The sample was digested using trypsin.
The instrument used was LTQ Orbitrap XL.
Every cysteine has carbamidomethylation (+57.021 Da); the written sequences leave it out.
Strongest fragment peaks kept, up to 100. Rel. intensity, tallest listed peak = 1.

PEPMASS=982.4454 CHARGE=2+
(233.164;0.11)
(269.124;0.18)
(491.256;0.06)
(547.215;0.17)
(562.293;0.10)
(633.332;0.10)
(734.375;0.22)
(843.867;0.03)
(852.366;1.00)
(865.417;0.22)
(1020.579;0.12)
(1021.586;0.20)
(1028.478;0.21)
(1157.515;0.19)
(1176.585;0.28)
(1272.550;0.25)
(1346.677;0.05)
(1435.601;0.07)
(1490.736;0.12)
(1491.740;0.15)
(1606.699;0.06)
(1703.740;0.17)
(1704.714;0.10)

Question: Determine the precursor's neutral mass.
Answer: Computed: 1962.876 Da. Method: (m/z − 1.00728) × 2.

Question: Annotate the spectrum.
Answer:
233.164: a2
269.124: internal-PGN
491.256: y4
547.215: internal-PGNYD
562.293: y5
633.332: y6
734.375: y7
843.867: y15-NH3++
852.366: y15++
865.417: y8
1028.478: y9
1157.515: y10
1272.550: y11
1435.601: y12
1606.699: y14
1703.740: y15

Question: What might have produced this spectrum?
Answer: LFPGNYDEYMTAATQSR (confidence 99%)

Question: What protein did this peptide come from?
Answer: Probable ATP-binding protein YbiT (ybiT, Q88IR3), residues 232 to 248.